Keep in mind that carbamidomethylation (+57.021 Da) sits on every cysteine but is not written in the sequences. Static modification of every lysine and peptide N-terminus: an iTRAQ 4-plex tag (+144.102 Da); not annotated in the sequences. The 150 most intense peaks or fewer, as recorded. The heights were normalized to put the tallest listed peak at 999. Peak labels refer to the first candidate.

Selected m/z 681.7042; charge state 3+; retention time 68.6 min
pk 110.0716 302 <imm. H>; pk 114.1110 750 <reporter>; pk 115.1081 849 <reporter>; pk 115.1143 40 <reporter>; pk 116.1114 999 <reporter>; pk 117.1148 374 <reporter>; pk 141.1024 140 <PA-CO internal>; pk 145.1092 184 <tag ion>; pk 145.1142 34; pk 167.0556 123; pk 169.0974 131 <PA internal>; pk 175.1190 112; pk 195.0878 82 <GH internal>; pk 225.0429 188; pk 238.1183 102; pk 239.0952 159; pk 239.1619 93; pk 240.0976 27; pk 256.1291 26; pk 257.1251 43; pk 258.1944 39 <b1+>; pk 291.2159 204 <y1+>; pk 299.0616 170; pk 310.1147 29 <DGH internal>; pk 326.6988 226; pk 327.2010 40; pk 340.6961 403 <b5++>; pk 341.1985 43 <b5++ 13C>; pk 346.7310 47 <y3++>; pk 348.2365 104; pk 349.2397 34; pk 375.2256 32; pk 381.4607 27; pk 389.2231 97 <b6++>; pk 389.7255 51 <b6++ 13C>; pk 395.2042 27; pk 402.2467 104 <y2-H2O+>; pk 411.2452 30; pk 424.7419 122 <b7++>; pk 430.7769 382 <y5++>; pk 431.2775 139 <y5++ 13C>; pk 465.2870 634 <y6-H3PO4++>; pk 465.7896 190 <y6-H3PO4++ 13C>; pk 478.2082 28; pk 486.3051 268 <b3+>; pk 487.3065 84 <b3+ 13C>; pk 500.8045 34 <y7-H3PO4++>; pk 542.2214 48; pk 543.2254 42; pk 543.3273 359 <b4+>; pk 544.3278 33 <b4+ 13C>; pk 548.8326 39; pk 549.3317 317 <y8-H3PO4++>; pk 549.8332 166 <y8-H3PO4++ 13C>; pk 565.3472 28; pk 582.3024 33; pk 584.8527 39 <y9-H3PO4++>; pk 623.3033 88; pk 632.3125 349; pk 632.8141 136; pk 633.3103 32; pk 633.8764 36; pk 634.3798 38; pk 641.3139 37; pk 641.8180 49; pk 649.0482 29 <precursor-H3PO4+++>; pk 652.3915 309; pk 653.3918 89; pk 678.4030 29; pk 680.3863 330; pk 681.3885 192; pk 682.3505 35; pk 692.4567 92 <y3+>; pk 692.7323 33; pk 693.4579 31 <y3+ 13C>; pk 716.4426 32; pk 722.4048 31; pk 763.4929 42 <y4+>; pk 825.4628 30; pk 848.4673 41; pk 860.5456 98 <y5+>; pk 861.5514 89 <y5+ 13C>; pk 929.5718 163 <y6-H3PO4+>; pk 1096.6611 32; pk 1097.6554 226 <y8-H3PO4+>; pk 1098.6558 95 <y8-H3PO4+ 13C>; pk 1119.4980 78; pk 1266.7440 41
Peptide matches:
1. LLDGHPAPAS(ph)PAKEK 99%
Modified residues: phosphorylation on S10
Theoretical neutral mass: 2042.0927 Da
Explained intensity: 69%
Bond coverage: 10 of 14
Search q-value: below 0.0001
Protein match: Transmembrane protein 176B (Tmem176b, Q9R1Q6)
Residues: 244-258
Protein's organism: Mus musculus
Residues whose order the peaks leave open: L2-D3, P8-S10, K13-E14

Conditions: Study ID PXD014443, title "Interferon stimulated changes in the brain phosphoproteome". The origin of the sample is Mus musculus. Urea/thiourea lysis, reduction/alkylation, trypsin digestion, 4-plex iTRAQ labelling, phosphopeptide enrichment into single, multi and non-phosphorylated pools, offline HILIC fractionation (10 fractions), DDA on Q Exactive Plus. Experimental condition: material: primary astrocytes; extract: singly phosphorylated peptides; fraction: 2. Digestion enzyme: trypsin.